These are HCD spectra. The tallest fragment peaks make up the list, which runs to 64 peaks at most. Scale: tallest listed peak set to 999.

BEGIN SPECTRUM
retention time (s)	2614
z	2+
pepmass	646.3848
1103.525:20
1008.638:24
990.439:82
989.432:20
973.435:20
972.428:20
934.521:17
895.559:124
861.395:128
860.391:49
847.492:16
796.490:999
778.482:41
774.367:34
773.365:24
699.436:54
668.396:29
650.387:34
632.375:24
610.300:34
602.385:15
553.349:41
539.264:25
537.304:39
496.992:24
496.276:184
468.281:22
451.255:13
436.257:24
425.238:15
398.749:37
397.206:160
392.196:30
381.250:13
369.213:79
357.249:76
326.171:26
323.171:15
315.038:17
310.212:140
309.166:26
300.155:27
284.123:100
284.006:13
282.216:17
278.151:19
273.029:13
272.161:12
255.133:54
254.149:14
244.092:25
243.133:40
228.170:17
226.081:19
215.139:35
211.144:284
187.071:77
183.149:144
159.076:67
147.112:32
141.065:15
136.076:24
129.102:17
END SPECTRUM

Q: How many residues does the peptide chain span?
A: 12 residues long.

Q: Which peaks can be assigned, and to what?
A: 796.490 [y7], 211.144 [int PL], 496.276 [b5], 397.206 [b4], 183.149 [int PL-CO], 310.212 [int PLV], 895.559 [y8], 284.123 [b3], 369.213 [a4], 187.071 [b2], 159.076 [a2], 699.436 [y6], 778.482 [y7-H2O], 553.349 [y10^2+], 537.304 [int PPQLT], 398.749 [y7^2+], 215.139 [int LT], 650.387 [int PPQLTI], 147.112 [y1], 326.171 [int DPL], 436.257 [int PPQL], 1008.638 [y9], 632.375 [int PLVPPQ], 468.281 [a5], 129.102 [y1-H2O], 602.385 [y5], 425.238 [int DPLV], 323.171 [int PPQ]

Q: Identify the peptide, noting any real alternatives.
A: ADPLVPPQLTIK
How sure: 0.99